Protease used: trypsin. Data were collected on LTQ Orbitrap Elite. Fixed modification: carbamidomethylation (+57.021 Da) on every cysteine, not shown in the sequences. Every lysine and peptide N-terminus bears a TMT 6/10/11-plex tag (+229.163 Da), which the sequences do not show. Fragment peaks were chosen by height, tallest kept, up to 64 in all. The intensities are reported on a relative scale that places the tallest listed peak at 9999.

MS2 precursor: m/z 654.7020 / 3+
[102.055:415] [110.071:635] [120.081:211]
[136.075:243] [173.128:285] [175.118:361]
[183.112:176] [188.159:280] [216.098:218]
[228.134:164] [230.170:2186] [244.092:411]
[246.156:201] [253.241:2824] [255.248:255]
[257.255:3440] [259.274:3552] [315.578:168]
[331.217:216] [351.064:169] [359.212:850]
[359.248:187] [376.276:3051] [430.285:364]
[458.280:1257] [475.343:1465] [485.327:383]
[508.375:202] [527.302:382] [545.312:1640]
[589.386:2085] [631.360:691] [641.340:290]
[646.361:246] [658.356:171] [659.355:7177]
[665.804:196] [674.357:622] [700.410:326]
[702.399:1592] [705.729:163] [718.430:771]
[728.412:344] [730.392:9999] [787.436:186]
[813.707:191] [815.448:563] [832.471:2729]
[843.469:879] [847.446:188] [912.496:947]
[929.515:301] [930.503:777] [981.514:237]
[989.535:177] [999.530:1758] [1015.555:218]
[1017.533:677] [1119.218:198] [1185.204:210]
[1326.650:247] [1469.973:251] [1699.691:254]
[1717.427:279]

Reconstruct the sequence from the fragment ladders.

Since the precursor at m/z 654.7020 has charge 3+, its neutral mass is 1961.084 Da.

In the y series, reading runs from the C-terminus and begins at water plus a proton (19.018):
y1 376.276: +357.258 = K(+229.16)
y2 475.343: +99.067 = V
y3 589.386: +114.043 = N
y4 718.430: +129.044 = E
y5 832.471: +114.041 = N
MH+ minus the last y ion: 1129.62 = a stretch of undetermined residues

In the b series, reading runs from the N-terminus and begins at a proton (1.007):
b1 359.212: +358.205 = E with the terminal +229.16
b2 458.280: +99.068 = V
b3 545.312: +87.032 = S
b4 659.355: +114.043 = N
b5 730.392: +71.037 = A
b6 843.469: +113.077 = L/I
b7 930.503: +87.034 = S
b8 1017.533: +87.030 = S

Across the two ladders, b 1017.533 to the complement of y 832.471: 113.09 = L/I

The matched peptide reads EVSNAISSINENVK and has a calculated mass of 1961.084 Da. These steps cannot tell L from I.

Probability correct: 99%
Interpreted peaks:
y1 376.28
y2 475.34
y3 589.39
y4 718.43
y5 832.47
b1 359.21
b2 458.28
b3 545.31
b4 659.36
b5 730.39
b6 843.47
b7 930.50
b8 1017.53
y1-NH3 359.25
y5-NH3 815.45
y7-NH3 1015.56
b3-H2O 527.30
b4-H2O 641.34
b7-H2O 912.50
b8-H2O 999.53
a1 331.22
a2 430.29
a4 631.36
a5 702.40
NE-CO internal 216.10
IN internal 228.13
NE internal 244.09
imm. E 102.06
tag ion 230.17